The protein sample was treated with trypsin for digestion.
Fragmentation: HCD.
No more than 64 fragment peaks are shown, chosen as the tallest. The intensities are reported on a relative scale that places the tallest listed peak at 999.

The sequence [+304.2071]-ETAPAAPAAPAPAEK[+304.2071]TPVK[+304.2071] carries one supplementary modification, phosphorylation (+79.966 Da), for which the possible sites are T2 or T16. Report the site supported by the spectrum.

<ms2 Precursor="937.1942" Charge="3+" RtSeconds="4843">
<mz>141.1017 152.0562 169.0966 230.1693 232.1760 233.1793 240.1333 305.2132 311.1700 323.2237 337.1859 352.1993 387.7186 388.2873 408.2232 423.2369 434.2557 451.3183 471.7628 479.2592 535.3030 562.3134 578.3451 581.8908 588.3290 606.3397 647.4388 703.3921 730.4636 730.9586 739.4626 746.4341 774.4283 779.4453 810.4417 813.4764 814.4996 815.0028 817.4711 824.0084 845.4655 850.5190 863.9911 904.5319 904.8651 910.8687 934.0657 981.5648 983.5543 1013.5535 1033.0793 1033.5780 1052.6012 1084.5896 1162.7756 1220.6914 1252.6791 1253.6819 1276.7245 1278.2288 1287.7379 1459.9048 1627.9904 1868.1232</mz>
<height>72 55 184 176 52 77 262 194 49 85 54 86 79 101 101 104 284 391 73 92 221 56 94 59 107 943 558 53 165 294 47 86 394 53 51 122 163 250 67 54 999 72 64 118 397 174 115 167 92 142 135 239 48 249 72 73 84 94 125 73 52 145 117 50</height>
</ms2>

Putting the modification on T16 matches b3 at 606.3397, b5 at 774.4283 and b6 at 845.4655; putting it on T2 does not. The peptide is [+304.2071]-ETAPAAPAAPAPAEK[+304.2071]T[+79.9663]PVK[+304.2071]; the site is T16.

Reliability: 99%
Peak annotations: b6 (845.4655), b3 (606.3397), y3 (647.4388), b5 (774.4283), y1 (451.3183), b1 (434.2557), internal-APA (240.1333), y10-H3PO4^2 M+1 (815.0028), b9 (1084.5896), b16-H3PO4^2 M+1 (1033.5780), b2 (535.3030), cleaved tag (305.2132), internal-AP (169.0966), y8-H3PO4^2 (730.4636), y10-H3PO4^2 (814.4996), y8-H3PO4 (1459.9048), b8 (1013.5535), b16-H3PO4^2 (1033.0793), prec-H3PO4^3 (904.5319), y10-H3PO4 (1627.9904), y13-H3PO4^2 (934.0657), b3-H2O (588.3290), internal-PAAPA (408.2232), b11 M+1 (1253.6819), a3 (578.3451), internal-PAAPAA (479.2592), a5 (746.4341), b11 (1252.6791), internal-AP-CO (141.1017), y5-H3PO4 (1162.7756), a6 (817.4711), y5-H3PO4^2 (581.8908), internal-PAAP (337.1859), b4 (703.3921), y8^2 (779.4453), y4-H2O (810.4417), internal-APAA (311.1700)